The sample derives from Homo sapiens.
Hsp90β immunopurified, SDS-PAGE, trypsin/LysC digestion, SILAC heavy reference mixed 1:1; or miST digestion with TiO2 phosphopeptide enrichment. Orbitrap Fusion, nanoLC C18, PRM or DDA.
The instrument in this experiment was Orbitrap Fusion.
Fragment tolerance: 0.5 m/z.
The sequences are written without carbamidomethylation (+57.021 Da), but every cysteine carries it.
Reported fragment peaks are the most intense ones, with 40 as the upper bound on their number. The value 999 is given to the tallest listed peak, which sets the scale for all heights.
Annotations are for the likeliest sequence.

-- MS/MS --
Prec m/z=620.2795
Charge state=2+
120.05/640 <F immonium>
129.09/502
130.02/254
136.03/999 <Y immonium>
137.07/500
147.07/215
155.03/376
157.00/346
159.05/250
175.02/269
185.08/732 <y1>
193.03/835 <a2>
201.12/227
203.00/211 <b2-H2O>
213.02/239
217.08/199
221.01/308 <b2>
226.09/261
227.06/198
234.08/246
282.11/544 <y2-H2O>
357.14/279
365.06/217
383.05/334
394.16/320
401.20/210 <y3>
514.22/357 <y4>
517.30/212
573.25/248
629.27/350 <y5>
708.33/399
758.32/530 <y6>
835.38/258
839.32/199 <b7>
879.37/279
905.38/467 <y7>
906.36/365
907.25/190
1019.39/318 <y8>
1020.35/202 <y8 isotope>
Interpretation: GYNFEDLTDR[+10.0083] 99%
Modifications: a heavy SILAC label on R10; Elemental formula: C47[13C]6H76N10[15N]4O20; Calculated monoisotopic mass: 1238.5443 Da; Precursor error: +0.1 ppm; Backbone bonds with an ion: 7 of 9; Source protein: WD repeat-containing protein 26 (WDR26, Q9H7D7); Location: 511-520; Order taken from the database: G1-Y2, T8-D9